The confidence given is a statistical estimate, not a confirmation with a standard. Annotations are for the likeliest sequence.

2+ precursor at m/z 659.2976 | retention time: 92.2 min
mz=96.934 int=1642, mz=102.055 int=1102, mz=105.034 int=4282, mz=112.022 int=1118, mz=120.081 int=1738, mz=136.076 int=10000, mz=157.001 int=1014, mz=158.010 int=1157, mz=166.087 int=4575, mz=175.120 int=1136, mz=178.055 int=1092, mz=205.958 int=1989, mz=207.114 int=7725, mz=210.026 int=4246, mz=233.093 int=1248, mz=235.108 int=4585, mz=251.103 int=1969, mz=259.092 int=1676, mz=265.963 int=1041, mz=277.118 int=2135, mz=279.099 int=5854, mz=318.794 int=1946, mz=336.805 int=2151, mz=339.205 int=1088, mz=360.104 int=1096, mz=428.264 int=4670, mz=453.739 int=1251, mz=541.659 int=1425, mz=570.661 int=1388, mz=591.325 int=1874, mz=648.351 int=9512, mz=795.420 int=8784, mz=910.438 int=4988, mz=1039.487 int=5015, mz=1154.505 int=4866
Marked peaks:
102.055,imm. E
120.081,imm. F
136.076,imm. Y
175.120,y1
251.103,a2
279.099,b2
360.104,internal-DED
428.264,y4
591.325,y5
648.351,y6
795.420,y7
910.438,y8
1039.487,y9
1154.505,y10
Peptide candidates:
1. YDEDFGYGPVR - probable
Elemental formula: C60H80N14O20 | Calculated mass: 1316.5673 Da | Error: +10.1 ppm | Bond coverage: 8 of 10 | Measured neutral mass: 1316.581 Da | Order taken from the database: G8-V10

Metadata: The study covers Leishmania tarentolae and Trypanosoma cruzi strain CL Brener. Digestion protease: trypsin. Mass spectrometer used: Q Exactive.